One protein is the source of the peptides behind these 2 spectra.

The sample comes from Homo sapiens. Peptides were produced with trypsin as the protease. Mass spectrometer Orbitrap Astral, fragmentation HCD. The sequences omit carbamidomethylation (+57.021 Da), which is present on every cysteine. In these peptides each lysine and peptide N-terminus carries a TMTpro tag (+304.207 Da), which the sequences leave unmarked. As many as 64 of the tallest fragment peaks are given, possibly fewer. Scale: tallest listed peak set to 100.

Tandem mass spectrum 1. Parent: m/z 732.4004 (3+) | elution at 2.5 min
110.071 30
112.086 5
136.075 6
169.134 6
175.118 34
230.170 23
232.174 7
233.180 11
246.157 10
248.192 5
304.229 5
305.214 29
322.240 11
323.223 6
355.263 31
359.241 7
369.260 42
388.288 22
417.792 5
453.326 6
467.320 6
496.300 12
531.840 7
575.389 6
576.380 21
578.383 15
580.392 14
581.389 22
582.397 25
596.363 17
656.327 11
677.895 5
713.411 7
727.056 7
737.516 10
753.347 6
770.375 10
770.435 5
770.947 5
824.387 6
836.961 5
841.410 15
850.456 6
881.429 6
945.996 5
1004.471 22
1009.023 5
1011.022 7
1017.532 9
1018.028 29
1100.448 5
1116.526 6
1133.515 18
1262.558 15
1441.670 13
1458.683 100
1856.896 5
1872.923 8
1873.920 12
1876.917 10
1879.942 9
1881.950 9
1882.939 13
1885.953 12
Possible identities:
* KPVEEYANCHLAR (99%)
Peak identities: 175.118 [y1], 246.157 [y2], 359.241 [y3], 496.300 [y4], 656.327 [y5], 770.375 [y6], 841.410 [y7], 1004.471 [y8], 1133.515 [y9], 1262.558 [y10], 1458.683 [y12], 737.516 [b1], 369.260 [b1²⁺], 417.792 [b2²⁺], 467.320 [b3²⁺], 531.840 [b4²⁺], 596.363 [b5²⁺], 677.895 [b6²⁺], 713.411 [b7²⁺], 770.435 [b8²⁺], 850.456 [b9²⁺], 753.347 [y6-NH3], 824.387 [y7-NH3], 1441.670 [y12-NH3], 110.071 [immonium H], 112.086 [immonium R-NH3], 136.075 [immonium Y], 305.214 [whole tag]

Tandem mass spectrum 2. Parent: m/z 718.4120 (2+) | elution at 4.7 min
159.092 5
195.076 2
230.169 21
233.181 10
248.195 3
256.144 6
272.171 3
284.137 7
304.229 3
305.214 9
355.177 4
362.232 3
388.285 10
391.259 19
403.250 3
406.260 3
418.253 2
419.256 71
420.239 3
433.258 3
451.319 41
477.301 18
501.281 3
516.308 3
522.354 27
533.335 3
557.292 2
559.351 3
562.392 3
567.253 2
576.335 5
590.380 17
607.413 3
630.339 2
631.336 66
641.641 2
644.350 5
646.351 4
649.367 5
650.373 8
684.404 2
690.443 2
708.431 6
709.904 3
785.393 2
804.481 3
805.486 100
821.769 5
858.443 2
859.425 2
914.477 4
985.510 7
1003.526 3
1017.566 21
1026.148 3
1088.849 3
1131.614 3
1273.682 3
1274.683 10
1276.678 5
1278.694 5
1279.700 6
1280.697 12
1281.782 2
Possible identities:
* NPDPWAK (99%)
Peak identities: 451.319 [y1], 522.354 [y2], 708.431 [y3], 805.486 [y4], 403.250 [y4²⁺], 1017.566 [y6], 419.256 [b1], 516.308 [b2], 631.336 [b3], 985.510 [b6], 391.259 [a1], 709.904 [p-NH3²⁺], 256.144 [internal-PW-CO], 284.137 [internal-PW], 355.177 [internal-PWA], 567.253 [internal-PDPWA], 159.092 [immonium W], 305.214 [whole tag]

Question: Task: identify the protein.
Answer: Serotransferrin (TF, P02787).

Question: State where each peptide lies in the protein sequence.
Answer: NPDPWAK (565-571), KPVEEYANCHLAR (588-600).

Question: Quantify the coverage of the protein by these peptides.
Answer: The covered part amounts to 20 of 698 residues (3%).